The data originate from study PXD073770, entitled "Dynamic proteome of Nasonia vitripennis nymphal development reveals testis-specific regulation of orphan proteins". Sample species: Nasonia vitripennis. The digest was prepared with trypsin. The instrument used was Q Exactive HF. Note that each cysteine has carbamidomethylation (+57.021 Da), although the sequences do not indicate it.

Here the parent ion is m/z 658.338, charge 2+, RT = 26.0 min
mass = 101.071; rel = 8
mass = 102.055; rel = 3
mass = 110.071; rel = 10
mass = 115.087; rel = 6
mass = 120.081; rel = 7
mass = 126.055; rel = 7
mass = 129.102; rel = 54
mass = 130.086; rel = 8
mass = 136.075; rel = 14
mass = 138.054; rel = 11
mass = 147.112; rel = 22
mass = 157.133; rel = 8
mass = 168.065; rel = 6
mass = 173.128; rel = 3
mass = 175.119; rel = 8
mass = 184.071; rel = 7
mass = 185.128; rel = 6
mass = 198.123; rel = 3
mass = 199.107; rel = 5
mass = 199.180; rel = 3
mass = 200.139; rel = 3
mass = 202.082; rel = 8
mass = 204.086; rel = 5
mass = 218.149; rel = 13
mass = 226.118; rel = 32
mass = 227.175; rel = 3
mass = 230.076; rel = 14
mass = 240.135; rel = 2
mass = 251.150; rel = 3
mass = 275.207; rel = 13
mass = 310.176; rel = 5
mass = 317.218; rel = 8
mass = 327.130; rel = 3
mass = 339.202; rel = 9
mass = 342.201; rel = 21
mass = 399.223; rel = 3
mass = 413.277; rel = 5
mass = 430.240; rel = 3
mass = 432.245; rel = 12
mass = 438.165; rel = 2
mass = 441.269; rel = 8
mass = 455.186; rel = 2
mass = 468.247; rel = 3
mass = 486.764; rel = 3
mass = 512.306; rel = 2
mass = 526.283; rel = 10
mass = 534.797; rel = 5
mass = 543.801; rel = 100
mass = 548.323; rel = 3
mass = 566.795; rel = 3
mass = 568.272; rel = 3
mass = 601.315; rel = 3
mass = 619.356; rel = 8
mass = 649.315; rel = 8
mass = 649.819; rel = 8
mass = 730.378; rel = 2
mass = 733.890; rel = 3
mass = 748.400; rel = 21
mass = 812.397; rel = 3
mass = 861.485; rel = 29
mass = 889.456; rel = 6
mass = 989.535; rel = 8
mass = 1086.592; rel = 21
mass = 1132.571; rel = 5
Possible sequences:
- NDPQIEACIKK (99%)
Modifications: only the fixed ones | Elemental formula: C55H94N16O19S | Calculated mass: 1314.6602 Da | Intensity explained: 62% | Bond coverage: 9 of 10 | Source protein: Uncharacterized protein (100123404, A0A7M7G8C6) | Observed mass: 1314.661 Da
Ions assigned: 101.071: immonium Q, 102.055: immonium E, 129.102: y1-H2O, 130.086: y1-NH3, 147.112: y1, 198.123: internal PQ-CO, 202.082: a2, 226.118: internal PQ, 230.076: b2, 275.207: y2, 327.130: b3, 339.202: internal PQI, 438.165: b4-NH3, 455.186: b4, 468.247: internal PQIE, 486.764: y8-NH3²⁺, 534.797: y9-H2O²⁺, 543.801: y9²⁺, 548.323: y4, 568.272: b5, 601.315: y10²⁺, 619.356: y5, 649.819: parent-NH3²⁺, 748.400: y6, 861.485: y7, 989.535: y8, 1086.592: y9